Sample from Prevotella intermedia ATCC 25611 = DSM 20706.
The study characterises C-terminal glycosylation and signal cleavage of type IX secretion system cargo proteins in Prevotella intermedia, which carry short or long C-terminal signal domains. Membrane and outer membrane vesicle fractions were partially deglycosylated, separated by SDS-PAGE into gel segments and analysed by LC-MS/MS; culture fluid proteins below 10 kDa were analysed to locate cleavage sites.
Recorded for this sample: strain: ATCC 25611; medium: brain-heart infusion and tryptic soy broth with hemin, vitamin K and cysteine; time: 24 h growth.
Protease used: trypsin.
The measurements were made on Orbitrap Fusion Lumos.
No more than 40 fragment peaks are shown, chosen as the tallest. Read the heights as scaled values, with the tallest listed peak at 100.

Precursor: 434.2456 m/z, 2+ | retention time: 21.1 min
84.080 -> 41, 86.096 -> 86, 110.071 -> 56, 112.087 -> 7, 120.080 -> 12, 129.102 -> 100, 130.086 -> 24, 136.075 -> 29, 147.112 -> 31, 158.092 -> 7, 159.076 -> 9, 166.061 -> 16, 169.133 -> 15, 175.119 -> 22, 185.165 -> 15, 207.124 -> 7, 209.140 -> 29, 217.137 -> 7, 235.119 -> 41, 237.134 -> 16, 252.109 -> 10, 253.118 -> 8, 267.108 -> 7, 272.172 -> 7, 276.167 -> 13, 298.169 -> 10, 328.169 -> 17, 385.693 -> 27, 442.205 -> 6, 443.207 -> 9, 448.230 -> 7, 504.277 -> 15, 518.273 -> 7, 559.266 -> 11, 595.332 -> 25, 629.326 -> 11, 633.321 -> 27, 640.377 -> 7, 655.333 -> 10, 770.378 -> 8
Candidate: IVHNAWK (secure)
PTMs: none
Calculated monoisotopic mass: 866.4763 Da
Mass error: +0.4 ppm
Bonds covered: 3 of 6
Precursor neutral mass: 866.477 Da
Residues whose order the peaks leave open: I1-V2, N4-W6
Matched peaks:
mz,ion
84.080,imm(K-NH3)
86.096,imm(L/I)
110.071,imm(H)
129.102,y1-H2O
130.086,y1-NH3
147.112,y1
185.165,a2
328.169,y5(2+)
518.273,y4
655.333,y5